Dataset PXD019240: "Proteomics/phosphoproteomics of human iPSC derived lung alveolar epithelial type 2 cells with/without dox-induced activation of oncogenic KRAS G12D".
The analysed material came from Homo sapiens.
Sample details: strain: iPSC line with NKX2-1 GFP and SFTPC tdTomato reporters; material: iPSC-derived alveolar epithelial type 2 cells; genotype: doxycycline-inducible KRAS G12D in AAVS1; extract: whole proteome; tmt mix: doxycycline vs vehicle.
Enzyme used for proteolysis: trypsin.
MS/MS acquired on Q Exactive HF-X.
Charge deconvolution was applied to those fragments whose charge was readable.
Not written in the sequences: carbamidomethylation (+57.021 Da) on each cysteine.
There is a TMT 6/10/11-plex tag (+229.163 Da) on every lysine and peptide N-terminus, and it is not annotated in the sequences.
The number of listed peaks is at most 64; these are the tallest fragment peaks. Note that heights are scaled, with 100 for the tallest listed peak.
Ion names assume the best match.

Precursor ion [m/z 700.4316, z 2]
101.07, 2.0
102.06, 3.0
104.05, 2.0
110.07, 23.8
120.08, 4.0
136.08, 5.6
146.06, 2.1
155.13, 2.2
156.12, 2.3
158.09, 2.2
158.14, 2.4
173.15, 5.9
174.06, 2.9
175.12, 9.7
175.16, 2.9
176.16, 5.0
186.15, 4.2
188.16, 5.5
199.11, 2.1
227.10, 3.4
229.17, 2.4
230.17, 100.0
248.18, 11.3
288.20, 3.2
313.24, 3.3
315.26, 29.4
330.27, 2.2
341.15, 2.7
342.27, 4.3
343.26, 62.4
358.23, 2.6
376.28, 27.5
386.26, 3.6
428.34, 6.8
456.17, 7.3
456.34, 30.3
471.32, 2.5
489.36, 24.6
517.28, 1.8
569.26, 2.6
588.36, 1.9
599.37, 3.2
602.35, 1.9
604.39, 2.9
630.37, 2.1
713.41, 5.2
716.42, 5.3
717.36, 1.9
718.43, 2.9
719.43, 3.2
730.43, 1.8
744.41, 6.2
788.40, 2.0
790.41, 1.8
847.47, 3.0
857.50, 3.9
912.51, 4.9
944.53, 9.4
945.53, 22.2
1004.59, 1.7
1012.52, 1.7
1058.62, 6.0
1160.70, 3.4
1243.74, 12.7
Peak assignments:
* 376.28 = y1 +K
* 489.36 = y2 +I
* 604.39 = y3 +D
* 718.43 = y4 +N
* 847.47 = y5 +E
* 944.53 = y6 +P
* 343.26 = b1 +I
* 456.34 = b2 +I
* 315.26 = a1
* 428.34 = a2
* 341.15 = PEN internal
* 456.17 = PEND internal
* 569.26 = PENDI internal
* 102.06 = immonium E
* 230.17 = tag ion
ID: IIPENDIK
Probability correct: 0.99
Formula: C58[13C]8H112N12[15N]2O18
Precursor error: -0.1 ppm
Explained intensity: 59%
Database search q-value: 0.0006
Taxon: Homo sapiens